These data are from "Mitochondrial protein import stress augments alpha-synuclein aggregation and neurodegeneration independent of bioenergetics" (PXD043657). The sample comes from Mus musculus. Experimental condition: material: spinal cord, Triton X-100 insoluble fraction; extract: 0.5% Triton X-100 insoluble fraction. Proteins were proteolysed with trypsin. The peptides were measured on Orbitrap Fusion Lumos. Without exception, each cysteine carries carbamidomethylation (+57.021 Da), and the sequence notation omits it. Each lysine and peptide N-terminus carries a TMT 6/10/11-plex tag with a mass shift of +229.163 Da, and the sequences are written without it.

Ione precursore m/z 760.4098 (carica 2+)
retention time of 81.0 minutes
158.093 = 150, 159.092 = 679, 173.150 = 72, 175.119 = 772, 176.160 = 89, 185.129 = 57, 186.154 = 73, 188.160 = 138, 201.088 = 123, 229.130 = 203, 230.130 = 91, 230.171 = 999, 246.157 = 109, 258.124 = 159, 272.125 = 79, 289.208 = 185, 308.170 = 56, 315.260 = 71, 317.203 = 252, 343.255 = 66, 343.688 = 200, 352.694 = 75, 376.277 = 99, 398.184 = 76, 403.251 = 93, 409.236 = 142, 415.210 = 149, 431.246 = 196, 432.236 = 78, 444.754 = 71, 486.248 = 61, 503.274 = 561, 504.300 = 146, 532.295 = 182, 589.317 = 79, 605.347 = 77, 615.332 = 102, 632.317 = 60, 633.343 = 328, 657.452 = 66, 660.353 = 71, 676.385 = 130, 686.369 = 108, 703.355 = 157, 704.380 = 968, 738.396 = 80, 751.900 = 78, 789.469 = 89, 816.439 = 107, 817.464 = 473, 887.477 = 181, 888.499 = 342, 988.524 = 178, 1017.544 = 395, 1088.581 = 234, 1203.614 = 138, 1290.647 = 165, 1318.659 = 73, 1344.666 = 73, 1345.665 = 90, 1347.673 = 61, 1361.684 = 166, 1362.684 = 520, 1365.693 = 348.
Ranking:
#1 SNTTAIAEAWAR, probability 99%
Monoisotopic mass: 1518.7993 Da; Precursor mass error: +3.7 ppm; Cleavages seen: 11 of 11; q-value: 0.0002; Cleavage: one end was not made by the enzyme; Residues the ladder does not order: none
Peak labels:
  158.093 y1-17
  159.092 imm. W
  175.119 y1
  185.129 int AI
  201.088 int AE
  229.130 y2-17
  230.130 int AW-28
  230.171 cleaved tag
  246.157 y2
  258.124 int AW
  272.125 int AEA
  289.208 a1
  317.203 b1
  403.251 a2
  415.210 y3-17
  431.246 b2
  432.236 y3
  486.248 y4-17
  503.274 y4
  504.300 a3
  532.295 b3
  605.347 a4
  615.332 b4-18
  632.317 y5
  633.343 b4
  676.385 a5
  686.369 b5-18
  703.355 y6
  704.380 b5
  751.900 parent-17^2
  789.469 a6
  816.439 y7
  817.464 b6
  887.477 y8
  888.499 b7
  988.524 y9
  1017.544 b8
  1088.581 b9
  1203.614 y11